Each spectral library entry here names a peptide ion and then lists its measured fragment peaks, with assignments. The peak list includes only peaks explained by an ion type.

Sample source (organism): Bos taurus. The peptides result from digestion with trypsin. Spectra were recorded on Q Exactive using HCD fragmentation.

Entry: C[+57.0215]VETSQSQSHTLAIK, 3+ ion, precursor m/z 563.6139
147.113 29 y1
216.098 6 SQ internal
232.111 100 a2
260.106 19 b2
260.197 10 y2
389.147 7 b3
600.323 17 y11^2+
650.845 11 y12^2+
682.414 7 y6
706.362 25 y13-18^2+
715.364 40 y13^2+
769.462 10 y7
984.551 11 y9
Reliability: 99%

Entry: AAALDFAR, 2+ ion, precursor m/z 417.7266
143.081 51 b2
175.119 100 y1
214.118 33 b3
393.226 35 y3
508.249 62 y4
621.335 43 y5
692.371 71 y6
Reliability: 99%

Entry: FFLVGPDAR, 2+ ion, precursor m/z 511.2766
175.119 73 y1
246.156 57 y2
267.150 97 a2
295.144 100 b2
515.257 94 y5
614.321 78 y6
727.411 87 y7
Reliability: 99%